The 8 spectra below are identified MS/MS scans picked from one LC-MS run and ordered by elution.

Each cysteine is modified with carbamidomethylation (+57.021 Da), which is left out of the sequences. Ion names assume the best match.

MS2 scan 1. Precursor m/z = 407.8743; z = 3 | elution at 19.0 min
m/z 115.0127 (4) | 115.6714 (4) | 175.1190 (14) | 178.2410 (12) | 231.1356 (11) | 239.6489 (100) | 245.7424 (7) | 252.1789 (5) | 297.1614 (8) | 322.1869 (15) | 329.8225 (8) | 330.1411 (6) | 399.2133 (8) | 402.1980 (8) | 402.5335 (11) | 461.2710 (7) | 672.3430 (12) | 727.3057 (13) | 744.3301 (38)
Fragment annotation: 175.1190: y1, 239.6489: y3++, 297.1614: y4++, 399.2133: b3, 744.3301: b6, 461.2710: y3-NH3, 231.1356: y3-NH3++, 727.3057: b6-NH3, 402.1980: p-NH3+++, 402.5335: p-NH3+++ 13C
First choice: RNQTEDFRR, 99%

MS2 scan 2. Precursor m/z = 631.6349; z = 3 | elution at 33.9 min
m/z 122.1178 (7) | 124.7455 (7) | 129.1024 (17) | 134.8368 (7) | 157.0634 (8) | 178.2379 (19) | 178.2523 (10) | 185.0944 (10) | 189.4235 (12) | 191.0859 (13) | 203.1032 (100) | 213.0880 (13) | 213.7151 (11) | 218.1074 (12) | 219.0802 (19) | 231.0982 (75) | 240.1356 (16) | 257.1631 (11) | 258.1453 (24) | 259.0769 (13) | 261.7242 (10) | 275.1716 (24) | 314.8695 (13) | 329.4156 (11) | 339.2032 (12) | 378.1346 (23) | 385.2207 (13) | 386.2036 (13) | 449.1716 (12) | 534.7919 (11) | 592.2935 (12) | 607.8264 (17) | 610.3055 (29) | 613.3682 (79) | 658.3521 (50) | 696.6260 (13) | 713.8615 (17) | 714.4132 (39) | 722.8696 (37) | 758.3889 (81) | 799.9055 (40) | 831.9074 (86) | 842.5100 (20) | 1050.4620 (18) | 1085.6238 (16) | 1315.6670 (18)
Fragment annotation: 275.1716: y2, 613.3682: y5, 714.4132: y6, 842.5100: y7, 607.8264: y10++, 658.3521: y11++, 722.8696: y12++, 758.3889: y13++, 831.9074: y14++, 231.0982: b2, 378.1346: b3, 449.1716: b4, 129.1024: y1-H2O, 257.1631: y2-H2O, 258.1453: y2-NH3, 385.2207: y3-H2O, 386.2036: y3-NH3, 534.7919: y9-NH3++, 713.8615: y12-H2O++, 799.9055: y14-CH4SO++, 213.0880: b2-H2O, 203.1032: a2, 610.3055: p-CH4SO+++, 191.0859: internal M[Oxidation]A-CO, 219.0802: internal M[Oxidation]A, 339.2032: internal PLQ
First choice: TEM[Oxidation]AETENEKTPLQQK, 99%

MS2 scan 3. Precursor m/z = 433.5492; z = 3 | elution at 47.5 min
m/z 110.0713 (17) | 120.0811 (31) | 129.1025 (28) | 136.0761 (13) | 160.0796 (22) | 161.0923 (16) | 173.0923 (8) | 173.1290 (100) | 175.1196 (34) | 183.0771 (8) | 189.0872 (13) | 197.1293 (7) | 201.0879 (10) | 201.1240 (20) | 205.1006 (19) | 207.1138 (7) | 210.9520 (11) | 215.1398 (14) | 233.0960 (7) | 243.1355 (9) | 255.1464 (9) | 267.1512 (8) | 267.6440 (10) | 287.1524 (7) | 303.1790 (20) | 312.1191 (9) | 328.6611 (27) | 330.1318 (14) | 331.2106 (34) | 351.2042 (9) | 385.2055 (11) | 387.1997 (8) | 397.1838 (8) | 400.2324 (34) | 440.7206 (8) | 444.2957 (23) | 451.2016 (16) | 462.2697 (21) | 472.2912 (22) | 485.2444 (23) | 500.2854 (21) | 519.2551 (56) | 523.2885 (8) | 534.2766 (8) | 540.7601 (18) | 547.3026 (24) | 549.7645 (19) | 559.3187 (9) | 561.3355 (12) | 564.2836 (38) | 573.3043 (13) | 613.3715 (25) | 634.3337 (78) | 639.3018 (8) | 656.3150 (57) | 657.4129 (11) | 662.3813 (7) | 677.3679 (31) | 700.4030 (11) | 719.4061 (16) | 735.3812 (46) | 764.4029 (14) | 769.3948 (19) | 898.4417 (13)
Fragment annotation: 175.1196: y1, 303.1790: y2, 519.2551: y4, 656.3150: y5, 328.6611: y5++, 769.3948: y6, 385.2055: y6++, 898.4417: y7, 485.2444: y8++, 549.7645: y9++, 201.1240: b2, 440.7206: y7-H2O++, 540.7601: y9-H2O++, 173.1290: a2, 312.1191: internal EAE-H2O, 330.1318: internal EAE, 110.0713: H immonium
First choice: SLEAELHSEQR, 99%

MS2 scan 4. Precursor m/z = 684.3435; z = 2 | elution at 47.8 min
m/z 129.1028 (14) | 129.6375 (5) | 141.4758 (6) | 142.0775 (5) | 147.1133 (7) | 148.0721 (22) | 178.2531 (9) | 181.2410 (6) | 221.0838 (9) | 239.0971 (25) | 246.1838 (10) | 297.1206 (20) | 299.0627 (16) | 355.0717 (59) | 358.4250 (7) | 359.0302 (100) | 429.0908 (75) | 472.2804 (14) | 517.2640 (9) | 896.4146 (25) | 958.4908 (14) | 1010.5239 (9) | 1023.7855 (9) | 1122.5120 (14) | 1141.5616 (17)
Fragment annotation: 147.1133: y1, 246.1838: y2, 472.2804: y4, 958.4908: y8, 297.1206: b3, 896.4146: b8, 1122.5120: b10, 129.1028: y1-H2O
First choice: [Gln->pyro-Glu]-QGQIDKNEPEVK, 90%

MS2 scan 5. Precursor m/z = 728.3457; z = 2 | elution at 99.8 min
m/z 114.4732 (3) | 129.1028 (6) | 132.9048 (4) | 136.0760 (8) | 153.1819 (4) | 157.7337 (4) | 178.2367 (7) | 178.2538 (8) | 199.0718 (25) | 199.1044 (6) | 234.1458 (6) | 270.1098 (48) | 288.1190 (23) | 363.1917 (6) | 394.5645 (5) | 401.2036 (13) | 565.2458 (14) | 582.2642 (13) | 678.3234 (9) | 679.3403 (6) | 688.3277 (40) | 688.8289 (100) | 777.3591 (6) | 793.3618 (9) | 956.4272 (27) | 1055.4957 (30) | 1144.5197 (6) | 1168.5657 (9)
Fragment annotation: 234.1458: y2, 363.1917: y3, 565.2458: y5, 678.3234: y6, 793.3618: y7, 956.4272: y8, 1055.4957: y9, 1168.5657: y10, 288.1190: b3, 401.2036: b4, 129.1028: y1-H2O, 199.0718: b2-H2O, 270.1098: b3-H2O, 136.0760: Y immonium
First choice: DTAIVYDISDESK, 99%

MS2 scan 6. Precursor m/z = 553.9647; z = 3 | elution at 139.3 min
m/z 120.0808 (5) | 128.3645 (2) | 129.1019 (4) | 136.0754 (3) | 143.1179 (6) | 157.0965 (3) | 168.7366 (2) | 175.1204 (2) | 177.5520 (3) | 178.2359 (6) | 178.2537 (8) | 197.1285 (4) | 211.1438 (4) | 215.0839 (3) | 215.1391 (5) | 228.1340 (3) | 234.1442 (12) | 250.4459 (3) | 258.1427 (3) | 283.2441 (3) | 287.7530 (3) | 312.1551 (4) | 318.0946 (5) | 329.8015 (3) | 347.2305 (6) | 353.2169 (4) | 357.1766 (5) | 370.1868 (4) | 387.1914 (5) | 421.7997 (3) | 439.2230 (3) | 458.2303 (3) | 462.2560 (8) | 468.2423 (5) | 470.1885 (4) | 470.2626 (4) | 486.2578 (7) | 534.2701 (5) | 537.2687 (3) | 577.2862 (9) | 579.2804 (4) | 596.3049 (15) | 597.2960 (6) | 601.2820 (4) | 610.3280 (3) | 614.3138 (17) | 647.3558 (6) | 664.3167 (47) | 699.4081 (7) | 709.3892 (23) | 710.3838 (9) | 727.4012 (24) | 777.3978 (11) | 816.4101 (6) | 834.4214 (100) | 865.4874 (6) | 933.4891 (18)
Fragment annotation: 234.1442: y2, 347.2305: y3, 462.2560: y4, 577.2862: y5, 664.3167: y6, 777.3978: y7, 834.4214: y8, 933.4891: y9, 157.0965: b2, 258.1427: b3, 486.2578: b5, 614.3138: b6, 727.4012: b7, 816.4101: y8-H2O, 353.2169: b4-H2O, 468.2423: b5-H2O, 596.3049: b6-H2O, 597.2960: b6-NH3, 709.3892: b7-H2O, 710.3838: b7-NH3, 865.4874: b9-H2O, 129.1019: a2, 699.4081: a7, 197.1285: internal TL-H2O, 215.1391: internal TL, 318.0946: internal SDD, 357.1766: internal LDQ, 470.2626: internal LDQL
First choice: VGTLDQLVGLSDDLSK, 99%

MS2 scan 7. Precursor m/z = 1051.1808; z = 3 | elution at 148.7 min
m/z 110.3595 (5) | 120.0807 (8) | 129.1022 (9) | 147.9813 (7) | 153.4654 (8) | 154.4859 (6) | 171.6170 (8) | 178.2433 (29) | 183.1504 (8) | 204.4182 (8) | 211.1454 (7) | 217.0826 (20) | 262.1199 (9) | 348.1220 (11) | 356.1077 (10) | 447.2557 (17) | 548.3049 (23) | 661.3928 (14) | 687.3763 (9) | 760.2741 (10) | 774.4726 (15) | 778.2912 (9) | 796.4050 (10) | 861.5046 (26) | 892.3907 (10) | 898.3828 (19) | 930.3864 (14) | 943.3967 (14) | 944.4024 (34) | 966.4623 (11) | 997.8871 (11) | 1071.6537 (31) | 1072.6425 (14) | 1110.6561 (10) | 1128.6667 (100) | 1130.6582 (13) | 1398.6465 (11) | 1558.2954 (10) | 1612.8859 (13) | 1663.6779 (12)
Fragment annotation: 447.2557: y4, 548.3049: y5, 661.3928: y6, 774.4726: y7, 861.5046: y8, 1071.6537: y10, 1128.6667: y11, 217.0826: b2, 348.1220: b3, 778.2912: b7, 1663.6779: b15, 129.1022: y1-H2O, 1110.6561: y11-H2O, 760.2741: b7-H2O, 944.4024: b9-H2O, 183.1504: internal PL-CO, 211.1454: internal PL, 262.1199: internal FN, 120.0807: F immonium
First choice: SEMTAEELAAKEDEEFNVGPLSILTNSVK, 90%

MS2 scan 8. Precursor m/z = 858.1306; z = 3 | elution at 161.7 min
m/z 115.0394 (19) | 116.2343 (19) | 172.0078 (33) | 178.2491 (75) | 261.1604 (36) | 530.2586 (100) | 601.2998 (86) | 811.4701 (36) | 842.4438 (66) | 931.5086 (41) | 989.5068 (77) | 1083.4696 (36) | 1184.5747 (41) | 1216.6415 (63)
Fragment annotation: 530.2586: y4, 601.2998: y5, 842.4438: y7, 989.5068: y8, 1216.6415: y10, 261.1604: b2, 931.5086: b9
First choice: IFIGTEVGNIAQINLFQLAPEER, 90%

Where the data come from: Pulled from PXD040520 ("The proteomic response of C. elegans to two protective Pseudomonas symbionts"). The sample comes from Caenorhabditis elegans. Recorded for this sample: material: whole body; genotype: wild type; treatment: Escherichia coli OP50 (control); time: 12 h post L4 (young adult); medium: peptone-free medium plates. The digesting enzyme was trypsin. Instrument and fragmentation method: Orbitrap Fusion Lumos, HCD.